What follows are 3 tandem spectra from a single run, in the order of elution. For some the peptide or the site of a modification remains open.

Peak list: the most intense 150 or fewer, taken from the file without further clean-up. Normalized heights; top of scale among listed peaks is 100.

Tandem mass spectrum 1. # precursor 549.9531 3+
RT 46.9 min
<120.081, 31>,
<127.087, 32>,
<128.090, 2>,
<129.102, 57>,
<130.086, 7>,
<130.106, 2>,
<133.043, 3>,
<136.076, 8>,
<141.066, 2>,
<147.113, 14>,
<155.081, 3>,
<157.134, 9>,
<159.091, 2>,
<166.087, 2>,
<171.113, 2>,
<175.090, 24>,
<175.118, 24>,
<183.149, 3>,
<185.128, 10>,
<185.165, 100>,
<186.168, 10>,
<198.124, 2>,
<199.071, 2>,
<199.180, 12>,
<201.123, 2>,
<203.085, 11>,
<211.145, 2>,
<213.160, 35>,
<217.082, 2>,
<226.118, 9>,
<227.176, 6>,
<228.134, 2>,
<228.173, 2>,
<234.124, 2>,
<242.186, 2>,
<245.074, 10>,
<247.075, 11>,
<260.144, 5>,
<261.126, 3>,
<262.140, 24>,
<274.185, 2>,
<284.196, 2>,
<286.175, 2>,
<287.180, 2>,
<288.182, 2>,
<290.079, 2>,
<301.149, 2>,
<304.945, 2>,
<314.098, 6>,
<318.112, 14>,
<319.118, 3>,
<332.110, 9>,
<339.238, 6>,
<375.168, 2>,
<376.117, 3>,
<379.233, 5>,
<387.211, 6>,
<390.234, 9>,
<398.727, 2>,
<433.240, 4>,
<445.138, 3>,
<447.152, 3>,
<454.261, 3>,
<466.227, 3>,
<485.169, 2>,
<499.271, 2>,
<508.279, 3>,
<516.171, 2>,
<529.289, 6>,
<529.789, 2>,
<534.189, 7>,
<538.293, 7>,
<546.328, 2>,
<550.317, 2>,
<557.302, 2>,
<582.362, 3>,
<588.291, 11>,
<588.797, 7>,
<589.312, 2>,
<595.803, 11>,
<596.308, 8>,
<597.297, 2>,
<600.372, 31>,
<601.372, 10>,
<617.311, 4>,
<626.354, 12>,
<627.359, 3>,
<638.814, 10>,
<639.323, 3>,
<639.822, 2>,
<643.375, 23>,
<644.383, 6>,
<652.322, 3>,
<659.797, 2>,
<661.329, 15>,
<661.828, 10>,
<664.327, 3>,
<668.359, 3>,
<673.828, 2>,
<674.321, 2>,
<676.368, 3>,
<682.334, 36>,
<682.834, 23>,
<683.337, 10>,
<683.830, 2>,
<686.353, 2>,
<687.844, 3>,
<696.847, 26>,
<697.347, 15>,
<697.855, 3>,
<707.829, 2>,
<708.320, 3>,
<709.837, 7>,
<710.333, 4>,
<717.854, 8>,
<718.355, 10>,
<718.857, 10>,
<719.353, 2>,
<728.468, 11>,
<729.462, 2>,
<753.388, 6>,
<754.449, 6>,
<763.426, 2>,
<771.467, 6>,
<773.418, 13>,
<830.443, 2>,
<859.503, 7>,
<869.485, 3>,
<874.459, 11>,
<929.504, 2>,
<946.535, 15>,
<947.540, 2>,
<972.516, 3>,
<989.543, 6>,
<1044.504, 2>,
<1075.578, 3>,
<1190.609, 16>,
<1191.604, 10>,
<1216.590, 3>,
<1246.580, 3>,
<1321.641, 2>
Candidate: no peptide assigned
Measured neutral mass: 1646.837 Da

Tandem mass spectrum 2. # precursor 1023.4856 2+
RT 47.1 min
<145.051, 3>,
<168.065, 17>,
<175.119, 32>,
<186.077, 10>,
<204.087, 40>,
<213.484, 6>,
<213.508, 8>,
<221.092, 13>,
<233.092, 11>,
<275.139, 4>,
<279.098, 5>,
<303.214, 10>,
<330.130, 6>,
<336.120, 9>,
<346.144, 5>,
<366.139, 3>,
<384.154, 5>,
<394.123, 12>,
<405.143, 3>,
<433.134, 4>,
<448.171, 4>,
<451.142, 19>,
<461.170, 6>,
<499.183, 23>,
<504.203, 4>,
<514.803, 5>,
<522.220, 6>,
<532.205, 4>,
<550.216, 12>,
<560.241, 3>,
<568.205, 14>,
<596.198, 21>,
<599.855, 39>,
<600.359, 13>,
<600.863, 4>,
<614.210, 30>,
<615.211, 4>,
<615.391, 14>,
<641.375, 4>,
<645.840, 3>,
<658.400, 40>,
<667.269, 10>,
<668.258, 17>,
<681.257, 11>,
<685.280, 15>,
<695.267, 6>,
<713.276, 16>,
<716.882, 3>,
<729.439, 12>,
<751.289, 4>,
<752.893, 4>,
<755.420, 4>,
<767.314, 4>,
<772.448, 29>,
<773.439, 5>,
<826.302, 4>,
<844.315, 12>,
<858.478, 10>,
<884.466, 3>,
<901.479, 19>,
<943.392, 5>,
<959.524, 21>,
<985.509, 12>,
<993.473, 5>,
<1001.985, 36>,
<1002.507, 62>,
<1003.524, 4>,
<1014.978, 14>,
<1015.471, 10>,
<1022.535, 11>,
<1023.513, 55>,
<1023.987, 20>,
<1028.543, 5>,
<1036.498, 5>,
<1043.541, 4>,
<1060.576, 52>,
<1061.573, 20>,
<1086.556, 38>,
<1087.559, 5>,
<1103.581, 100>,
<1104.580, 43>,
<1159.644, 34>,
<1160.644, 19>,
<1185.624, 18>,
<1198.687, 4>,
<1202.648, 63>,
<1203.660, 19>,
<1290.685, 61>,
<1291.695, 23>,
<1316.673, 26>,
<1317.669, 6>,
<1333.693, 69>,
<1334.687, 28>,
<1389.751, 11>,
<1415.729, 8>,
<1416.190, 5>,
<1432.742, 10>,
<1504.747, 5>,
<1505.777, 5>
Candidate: YGYDDVMVTTENPSK[+43.0058]KR [85%]
Matched intensity: 50%
Bond coverage: 12 of 16
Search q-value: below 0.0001
Protein match: Vitellogenin domain-containing protein (DPMN_192633, A0A9D4BFA6)
Measured neutral mass: 2044.957 Da
Peak annotations: y9 at 1103.581, y11 at 1333.693, y10 at 1202.648, y9 M+1 at 1104.580, y5 at 658.400, y9-NH3 at 1086.556, y1 at 175.119, b5 at 614.210, y6 at 772.448, y11 M+1 at 1334.687, y11-NH3 at 1316.673, b4 at 499.183, b5-H2O at 596.198, y10 M+1 at 1203.660, y7 at 901.479, y10-NH3 at 1185.624, b6 at 713.276, a6 at 685.280, parent-NH3(2+) at 1014.978, b2 at 221.092, YDD internal at 394.123, y8-NH3 at 985.509, b7 at 844.315, parent-NH3(2+) M+1 at 1015.471, y2 at 303.214, GYD internal at 336.120, y12-NH3 at 1415.729, b6-H2O at 695.267, y11-NH3 M+1 at 1317.669, DDV internal at 330.130, DDVM internal at 461.170, DVM internal at 346.144, YD internal at 279.098, b3 at 384.154, b8 at 943.392, y9-NH3 M+1 at 1087.559, b5 M+1 at 615.211, y6-NH3 at 755.420, b7-H2O at 826.302, y5-NH3 at 641.375, y7-NH3 at 884.466, y12(2+) at 716.882

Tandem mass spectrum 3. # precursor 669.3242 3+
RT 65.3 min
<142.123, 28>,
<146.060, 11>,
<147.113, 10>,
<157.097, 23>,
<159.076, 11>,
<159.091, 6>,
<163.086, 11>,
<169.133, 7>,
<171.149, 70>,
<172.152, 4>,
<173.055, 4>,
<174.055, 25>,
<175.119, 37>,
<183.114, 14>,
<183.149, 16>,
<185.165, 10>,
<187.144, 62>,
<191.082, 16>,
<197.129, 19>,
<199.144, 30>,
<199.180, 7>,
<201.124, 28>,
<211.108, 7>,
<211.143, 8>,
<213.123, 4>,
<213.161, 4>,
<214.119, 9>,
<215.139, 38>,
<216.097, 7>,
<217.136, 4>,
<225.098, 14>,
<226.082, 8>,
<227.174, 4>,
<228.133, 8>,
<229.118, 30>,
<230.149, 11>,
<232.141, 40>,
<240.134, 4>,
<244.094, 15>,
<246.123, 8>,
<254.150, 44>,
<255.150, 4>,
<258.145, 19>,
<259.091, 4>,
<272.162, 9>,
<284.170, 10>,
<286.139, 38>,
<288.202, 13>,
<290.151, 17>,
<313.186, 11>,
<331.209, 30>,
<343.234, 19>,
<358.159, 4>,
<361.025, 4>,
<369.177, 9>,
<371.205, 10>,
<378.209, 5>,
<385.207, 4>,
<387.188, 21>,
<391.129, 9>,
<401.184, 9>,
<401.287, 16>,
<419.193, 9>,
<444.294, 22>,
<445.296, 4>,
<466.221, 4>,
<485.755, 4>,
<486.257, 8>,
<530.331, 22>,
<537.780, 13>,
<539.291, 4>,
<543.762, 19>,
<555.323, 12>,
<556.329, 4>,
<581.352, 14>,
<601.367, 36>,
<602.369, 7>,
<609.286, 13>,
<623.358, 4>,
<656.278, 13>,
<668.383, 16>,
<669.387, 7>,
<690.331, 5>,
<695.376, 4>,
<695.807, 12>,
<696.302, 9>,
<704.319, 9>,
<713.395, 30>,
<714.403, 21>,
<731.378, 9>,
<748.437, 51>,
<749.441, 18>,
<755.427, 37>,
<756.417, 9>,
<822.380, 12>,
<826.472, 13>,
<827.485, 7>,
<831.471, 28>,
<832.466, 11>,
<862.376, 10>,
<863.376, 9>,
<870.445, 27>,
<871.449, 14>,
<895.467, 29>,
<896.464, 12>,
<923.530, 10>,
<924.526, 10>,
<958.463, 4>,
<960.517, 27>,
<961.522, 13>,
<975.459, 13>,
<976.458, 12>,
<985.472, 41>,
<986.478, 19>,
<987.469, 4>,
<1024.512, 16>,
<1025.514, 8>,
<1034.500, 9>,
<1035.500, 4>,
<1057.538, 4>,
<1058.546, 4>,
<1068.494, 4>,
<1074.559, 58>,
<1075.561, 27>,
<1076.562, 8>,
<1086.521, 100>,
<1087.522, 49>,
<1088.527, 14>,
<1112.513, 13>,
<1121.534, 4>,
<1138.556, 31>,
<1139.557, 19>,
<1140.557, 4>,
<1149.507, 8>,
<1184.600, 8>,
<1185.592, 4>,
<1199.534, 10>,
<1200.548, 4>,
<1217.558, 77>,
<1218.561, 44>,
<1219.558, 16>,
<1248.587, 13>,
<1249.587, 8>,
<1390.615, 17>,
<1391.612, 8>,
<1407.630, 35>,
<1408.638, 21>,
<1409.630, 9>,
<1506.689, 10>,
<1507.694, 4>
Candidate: ITGVEVW[+3.9949]MTDDSSHLVGR [90%]
Matched intensity: 41%
Bond coverage: 14 of 17
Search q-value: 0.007
Protein match: Jacalin-type lectin domain-containing protein (DPMN_032081, A0A9D4M163)
Measured neutral mass: 2004.951 Da
Peak annotations: y10 at 1086.521, y11 at 1217.558, a2 at 187.144, y10 M+1 at 1087.522, b3-H2O at 254.150, y11 M+1 at 1218.561, y9 at 985.472, y2 at 232.141, GVE internal at 286.139, b2 at 215.139, y1 at 175.119, y12 at 1407.630, y3 at 331.209, y8 at 870.445, y4 at 444.294, y12 M+1 at 1408.638, TGVE internal at 387.188, y9 M+1 at 986.478, b2-H2O at 197.129, TGV internal at 258.145, y10(2+) at 543.762, y12-NH3 at 1390.615, y11 M+2 at 1219.558, y10 M+2 at 1088.527, y8 M+1 at 871.449, y5 at 581.352, y11(2+) at 609.286, y12-NH3(2+) at 695.807, y13 at 1506.689, b3 at 272.162, y12(2+) at 704.319, EVW[+3.9949]-H2O internal at 401.184, EVW[+3.9949] internal at 419.193, y12 M+2 at 1409.630, y12-NH3 M+1 at 1391.612, immonium W at 159.091, y7(2+) at 378.209, TGV-H2O internal at 240.134, y4 M+1 at 445.296, y13 M+1 at 1507.694, GVEV internal at 385.207

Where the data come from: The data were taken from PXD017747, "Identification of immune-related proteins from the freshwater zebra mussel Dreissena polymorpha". Sample source (organism): Dreissena polymorpha. Proteins were cut into peptides with trypsin. The peptides were measured on Q Exactive HF.